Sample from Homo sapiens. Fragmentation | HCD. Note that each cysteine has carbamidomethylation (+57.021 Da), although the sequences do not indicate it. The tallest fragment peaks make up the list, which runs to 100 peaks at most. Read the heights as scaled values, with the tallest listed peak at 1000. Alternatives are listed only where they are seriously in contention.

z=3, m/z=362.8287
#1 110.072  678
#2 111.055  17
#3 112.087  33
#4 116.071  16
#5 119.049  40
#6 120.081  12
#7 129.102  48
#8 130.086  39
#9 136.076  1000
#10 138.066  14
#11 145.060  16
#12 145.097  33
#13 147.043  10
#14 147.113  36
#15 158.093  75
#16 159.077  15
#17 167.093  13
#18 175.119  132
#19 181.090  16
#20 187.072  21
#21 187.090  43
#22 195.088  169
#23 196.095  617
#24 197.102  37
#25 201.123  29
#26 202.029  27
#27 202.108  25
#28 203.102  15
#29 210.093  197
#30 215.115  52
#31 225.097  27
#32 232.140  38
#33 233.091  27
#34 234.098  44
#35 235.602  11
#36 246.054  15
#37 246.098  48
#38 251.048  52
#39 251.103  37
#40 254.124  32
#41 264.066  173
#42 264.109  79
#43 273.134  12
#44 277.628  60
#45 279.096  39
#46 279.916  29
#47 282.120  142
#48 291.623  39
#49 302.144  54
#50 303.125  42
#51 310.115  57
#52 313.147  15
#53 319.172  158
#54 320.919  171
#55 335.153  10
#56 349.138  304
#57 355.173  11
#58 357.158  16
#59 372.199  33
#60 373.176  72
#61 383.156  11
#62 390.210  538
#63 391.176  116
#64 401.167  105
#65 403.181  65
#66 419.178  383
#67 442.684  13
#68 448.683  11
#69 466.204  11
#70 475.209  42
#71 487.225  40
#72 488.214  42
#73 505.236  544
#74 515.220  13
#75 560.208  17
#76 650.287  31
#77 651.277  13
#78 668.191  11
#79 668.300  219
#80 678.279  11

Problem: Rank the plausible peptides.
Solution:
- HGSHYDASGR [99%]

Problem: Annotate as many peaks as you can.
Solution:
- 136.076: Imm-Y
- 110.072: Imm-H
- 505.236: y5
- 390.210: y4
- 419.178: b4
- 349.138: b6++
- 668.300: y6
- 210.093: b4++
- 195.088: b2
- 319.172: y3
- 282.120: b3
- 175.119: y1
- 401.167: b4-H2O
- 264.109: b3-H2O
- 158.093: y1-NH3
- 403.181: y7++
- 302.144: y3-NH3
- 215.115: y2-NH3
- 475.209: y9++
- 488.214: y5-NH3
- 487.225: y5-H2O
- 279.096: internal-YD
- 291.623: b5++
- 232.140: y2
- 197.102: internal-SH-CO
- 251.103: internal-YD-CO
- 372.199: y4-H2O
- 112.087: Imm-R-NH3
- 254.124: a3
- 650.287: y6-H2O
- 225.097: internal-SH
- 187.072: internal-DA
- 145.060: internal-GS
- 159.077: internal-AS
- 167.093: a2
- 651.277: y6-NH3
- 466.204: y9-H2O++

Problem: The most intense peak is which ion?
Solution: Ion: Imm-Y. m/z: 136.076. Corresponds to the immonium ion of tyrosine.

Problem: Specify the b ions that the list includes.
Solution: b2, b3, b4, b5 and b6.